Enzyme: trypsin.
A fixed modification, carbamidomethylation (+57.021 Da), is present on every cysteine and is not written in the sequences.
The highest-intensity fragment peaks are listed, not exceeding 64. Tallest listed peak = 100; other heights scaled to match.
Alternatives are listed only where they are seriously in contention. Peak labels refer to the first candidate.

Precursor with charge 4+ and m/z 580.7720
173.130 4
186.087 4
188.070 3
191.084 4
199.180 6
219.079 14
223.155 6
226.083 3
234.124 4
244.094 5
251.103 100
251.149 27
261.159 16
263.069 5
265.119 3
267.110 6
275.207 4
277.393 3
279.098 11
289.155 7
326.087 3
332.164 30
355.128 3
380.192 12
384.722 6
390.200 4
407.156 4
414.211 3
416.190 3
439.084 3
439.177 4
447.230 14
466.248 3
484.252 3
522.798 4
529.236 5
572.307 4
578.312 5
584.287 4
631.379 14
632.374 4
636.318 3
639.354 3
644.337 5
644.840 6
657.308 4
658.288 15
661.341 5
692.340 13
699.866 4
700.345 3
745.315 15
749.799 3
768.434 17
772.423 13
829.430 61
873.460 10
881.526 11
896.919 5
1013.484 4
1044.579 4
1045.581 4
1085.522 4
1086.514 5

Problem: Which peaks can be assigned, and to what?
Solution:
251.103 a2
275.207 y2
279.098 b2
380.192 int. LHE
384.722 y6^2
407.156 int. NEY
414.211 int. YLH
522.798 y8^2
529.236 b4
578.312 y9-H2O^2
631.379 y5
644.337 y10^2
644.840 y10^2+i
658.288 b5
699.866 y11-NH3^2
745.315 b6
768.434 y6
881.526 y7
1044.579 y8
1045.581 y8+i

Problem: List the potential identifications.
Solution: DYLHESCQNEYLHNELKK
Match confidence: 99%

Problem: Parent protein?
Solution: Uncharacterized protein (B0X64_06140, A0A0B2DWU9, Helicobacter pylori), residues 50 to 67 (shared; other genes: 6).